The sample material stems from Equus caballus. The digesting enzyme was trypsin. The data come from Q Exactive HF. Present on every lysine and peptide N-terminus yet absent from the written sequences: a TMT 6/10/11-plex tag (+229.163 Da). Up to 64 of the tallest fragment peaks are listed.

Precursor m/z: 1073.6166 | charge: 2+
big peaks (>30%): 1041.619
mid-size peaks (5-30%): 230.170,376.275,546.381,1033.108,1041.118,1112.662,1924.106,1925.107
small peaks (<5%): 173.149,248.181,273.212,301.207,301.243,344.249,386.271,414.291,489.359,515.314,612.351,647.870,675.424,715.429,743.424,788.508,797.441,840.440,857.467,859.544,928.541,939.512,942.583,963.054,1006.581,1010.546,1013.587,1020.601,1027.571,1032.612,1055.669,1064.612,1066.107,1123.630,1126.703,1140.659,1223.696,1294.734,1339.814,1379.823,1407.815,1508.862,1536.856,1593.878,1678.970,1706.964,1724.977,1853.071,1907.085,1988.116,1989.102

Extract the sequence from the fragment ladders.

The precursor's neutral mass is 2145.219 Da, given m/z 1073.6166 and charge 2+.

y series from the C-terminal end, starting value H2O + H+ (19.018):
y1 376.275: +357.257 = K(+229.16)
y2 489.359: +113.084 = L/I
y3 546.381: +57.022 = G
y4 675.424: +129.043 = E
y5 788.508: +113.084 = L/I
y6 859.544: +71.036 = A
y7 1006.581: +147.037 = M(+15.99)
Taking the last y ion from MH+ leaves 1139.64 = unidentified residues

The b ladder begins at 1.007 (a proton) and is read from the N-terminus:
b1 386.271: +385.264 = R with the terminal +229.16
b2 515.314: +129.043 = E
b4 743.424: +228.110 = a gap that fits D + L/I, or E + V, or M + P (order open)
b5 857.467: +114.043 = N
b7 1027.571: +170.104 = a gap that fits A + V, or G + L/I (order open)
b8 1140.659: +113.088 = L/I

The steps fix RE<228.110>N<170.104>LM[Oxidation]ALEGLK, where a mass stands for residues that they leave open. I and L are not distinguished.

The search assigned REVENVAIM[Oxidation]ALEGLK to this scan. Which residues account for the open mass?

The gap of 228.110 is VE, calculated 228.111.
The gap of 170.104 is VA, calculated 170.106.
Whole peptide: calculated 2145.223 Da, measured 2145.219.

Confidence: 99%
Annotated peaks:
376.275 → y1
489.359 → y2
546.381 → y3
675.424 → y4
788.508 → y5
859.544 → y6
1006.581 → y7
386.271 → b1
515.314 → b2
743.424 → b4
857.467 → b5
1027.571 → b7
1140.659 → b8
942.583 → y7-CH4SO
1055.669 → y8-CH4SO
1126.703 → y9-CH4SO
1339.814 → y11-CH4SO
840.440 → b5-NH3
939.512 → b6-NH3
1010.546 → b7-NH3
1123.630 → b8-NH3
1223.696 → b9-CH4SO
1294.734 → b10-CH4SO
1407.815 → b11-CH4SO
1536.856 → b12-CH4SO
1593.878 → b13-CH4SO
1706.964 → b14-CH4SO
715.429 → a4
1112.662 → a8
1041.619 → prec-CH4SO++
1064.612 → prec-H2O++
230.170 → tag ion